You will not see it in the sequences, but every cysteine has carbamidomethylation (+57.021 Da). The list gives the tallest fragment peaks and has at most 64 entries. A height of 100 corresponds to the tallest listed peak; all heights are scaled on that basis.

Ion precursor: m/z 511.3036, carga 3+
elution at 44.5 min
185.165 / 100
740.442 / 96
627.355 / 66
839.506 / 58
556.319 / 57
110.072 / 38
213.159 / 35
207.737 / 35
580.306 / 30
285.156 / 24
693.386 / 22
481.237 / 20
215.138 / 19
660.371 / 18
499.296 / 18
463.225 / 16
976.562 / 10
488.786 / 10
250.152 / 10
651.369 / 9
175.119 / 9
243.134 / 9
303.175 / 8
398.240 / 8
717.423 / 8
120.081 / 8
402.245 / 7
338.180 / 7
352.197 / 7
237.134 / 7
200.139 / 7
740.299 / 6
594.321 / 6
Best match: VLELTHVLAGPVAGR
How sure: confident
Runners-up: n/a
Modifications: none
Precursor mass error: +0.5 ppm
Protein: L-carnitine dehydratase/bile acid-inducible protein F (RAM_13450, A0A9R0NV29)
Position in protein: 204-218
Observed mass: 1530.889 Da
Interpreted peaks: 110.072 is imm. H | 175.119 is y1 | 185.165 is a2 | 213.159 is b2 | 215.138 is int LT | 237.134 is int HV | 243.134 is int LE | 250.152 is y5++ | 303.175 is y3 | 338.180 is int THV | 352.197 is int LTH | 402.245 is y4 | 481.237 is int ELTH | 488.786 is b9++ | 499.296 is y5 | 556.319 is y6 | 627.355 is y7 | 651.369 is y13-H2O++ | 660.371 is y13++ | 693.386 is b6 | 740.442 is y8 | 839.506 is y9 | 976.562 is y10

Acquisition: The material is from Amycolatopsis mediterranei S699. Recorded for this sample: material: cells. Proteins were proteolysed with trypsin. Instrument for these spectra: Q Exactive.